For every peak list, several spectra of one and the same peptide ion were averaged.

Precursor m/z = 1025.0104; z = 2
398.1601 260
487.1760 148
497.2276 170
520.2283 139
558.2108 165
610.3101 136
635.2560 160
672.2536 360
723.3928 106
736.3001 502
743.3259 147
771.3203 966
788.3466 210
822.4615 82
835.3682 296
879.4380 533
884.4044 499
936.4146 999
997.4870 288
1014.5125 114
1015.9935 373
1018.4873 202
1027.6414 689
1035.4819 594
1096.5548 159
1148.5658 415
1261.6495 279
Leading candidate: QYPDANVLLVTVTDEESR
Reliability: 0.99
Chemical formula: C88H141N23O33; Monoisotopic mass: 2048.0062 Da; Share of listed intensity explained: 86%; Backbone bonds with an ion: 9 of 17; Source protein: Polyamine oxidase 1 (MPAO1, O64411); Residues the ladder does not order: Q1-Y2, P3-V7, E15-R18
Peak identities: 398.1601 is int PDAN | 487.1760 is b4-NH3 | 497.2276 is int PDANV | 520.2283 is y4 | 558.2108 is b5-NH3 | 610.3101 is int PDANVL | 635.2560 is y5 | 672.2536 is b6-NH3 | 736.3001 is y6 | 771.3203 is b7-NH3 | 788.3466 is b7 | 835.3682 is y7 | 879.4380 is y16++ | 884.4044 is b8-NH3 | 936.4146 is y8 | 997.4870 is b9-NH3 | 1014.5125 is b9 | 1015.9935 is prec-H2O++ | 1035.4819 is y9 | 1096.5548 is b10-NH3 | 1148.5658 is y10 | 1261.6495 is y11

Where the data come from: Sample organism: Zea mays. Peptide fragmentation: CID.